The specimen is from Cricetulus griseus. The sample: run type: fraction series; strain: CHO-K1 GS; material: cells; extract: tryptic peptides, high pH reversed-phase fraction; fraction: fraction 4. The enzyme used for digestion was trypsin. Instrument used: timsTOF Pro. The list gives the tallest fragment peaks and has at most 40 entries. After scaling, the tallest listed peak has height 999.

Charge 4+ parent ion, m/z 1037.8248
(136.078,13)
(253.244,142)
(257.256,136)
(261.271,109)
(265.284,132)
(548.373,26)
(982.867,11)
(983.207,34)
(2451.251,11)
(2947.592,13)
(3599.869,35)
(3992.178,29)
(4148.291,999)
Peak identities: 4148.291 is parent; 983.207 is b22+++ M+1; 548.373 is y2; 136.078 is Y immonium; 982.867 is b22+++
Best hit: (+304.21)-GITVTAYSPLGSPNRPWAK(+304.21)PEDPSLLEDPK(+304.21)
Reliability: 0.60
Neutral mass: 4147.270 Da